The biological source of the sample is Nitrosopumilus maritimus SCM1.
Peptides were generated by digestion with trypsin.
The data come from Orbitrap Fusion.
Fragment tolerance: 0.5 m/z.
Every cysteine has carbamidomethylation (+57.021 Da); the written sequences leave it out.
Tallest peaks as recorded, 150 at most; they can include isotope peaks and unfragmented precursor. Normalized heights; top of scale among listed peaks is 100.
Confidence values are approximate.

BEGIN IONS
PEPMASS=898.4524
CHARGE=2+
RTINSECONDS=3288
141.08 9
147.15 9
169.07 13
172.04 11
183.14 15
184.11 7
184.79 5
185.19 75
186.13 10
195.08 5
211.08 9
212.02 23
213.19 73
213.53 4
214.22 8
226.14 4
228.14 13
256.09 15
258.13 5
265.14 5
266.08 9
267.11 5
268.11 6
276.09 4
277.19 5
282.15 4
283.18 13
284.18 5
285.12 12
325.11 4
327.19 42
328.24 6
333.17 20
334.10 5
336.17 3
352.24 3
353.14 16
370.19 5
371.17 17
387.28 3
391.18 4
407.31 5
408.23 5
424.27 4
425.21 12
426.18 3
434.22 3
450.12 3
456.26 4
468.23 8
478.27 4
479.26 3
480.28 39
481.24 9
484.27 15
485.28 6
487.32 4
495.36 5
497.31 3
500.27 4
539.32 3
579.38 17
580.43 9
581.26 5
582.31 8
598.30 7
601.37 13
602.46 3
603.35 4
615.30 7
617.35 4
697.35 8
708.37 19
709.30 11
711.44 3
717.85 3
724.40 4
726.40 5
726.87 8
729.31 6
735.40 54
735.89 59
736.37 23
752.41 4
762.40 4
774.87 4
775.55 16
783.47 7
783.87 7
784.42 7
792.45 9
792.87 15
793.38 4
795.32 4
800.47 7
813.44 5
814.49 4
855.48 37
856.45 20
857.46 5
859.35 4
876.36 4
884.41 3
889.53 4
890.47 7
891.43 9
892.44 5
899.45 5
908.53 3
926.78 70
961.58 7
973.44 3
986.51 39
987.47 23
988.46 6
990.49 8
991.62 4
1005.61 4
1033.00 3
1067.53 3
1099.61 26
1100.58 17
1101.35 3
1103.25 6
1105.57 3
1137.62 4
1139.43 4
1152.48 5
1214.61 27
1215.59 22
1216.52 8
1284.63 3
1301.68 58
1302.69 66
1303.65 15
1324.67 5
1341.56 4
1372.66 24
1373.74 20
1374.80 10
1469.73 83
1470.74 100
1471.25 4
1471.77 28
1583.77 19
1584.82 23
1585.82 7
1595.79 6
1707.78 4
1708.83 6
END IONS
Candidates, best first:
1) VINPASDLMFEVFGEK (confidence 0.99)
Monoisotopic mass: 1794.8862 Da | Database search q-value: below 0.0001 | Organism: Nitrosopumilus maritimus | Precursor neutral mass: 1794.890 Da | Stretches of unproven order: V1-I2
Fragment matches:
| m/z | ion |
|---|---|
| 147.15 | y1 |
| 185.19 | a2 |
| 213.19 | b2 |
| 276.09 | y2 |
| 327.19 | b3 |
| 333.17 | y3 |
| 407.31 | b4-NH3 |
| 424.27 | b4 |
| 478.27 | b5-NH3 |
| 480.28 | y4 |
| 481.24 | y4 M+1 |
| 495.36 | b5 |
| 579.38 | y5 |
| 582.31 | b6 |
| 697.35 | b7 |
| 708.37 | y6 |
| 709.30 | y6 M+1 |
| 735.40 | y13 2+ |
| 792.87 | y14 2+ |
| 855.48 | y7 |
| 856.45 | y7 M+1 |
| 986.51 | y8 |
| 987.47 | y8 M+1 |
| 1099.61 | y9 |
| 1100.58 | y9 M+1 |
| 1214.61 | y10 |
| 1215.59 | y10 M+1 |
| 1284.63 | y11-NH3 |
| 1301.68 | y11 |
| 1372.66 | y12 |
| 1373.74 | y12 M+1 |
| 1469.73 | y13 |
| 1583.77 | y14 |
| 1584.82 | y14 M+1 |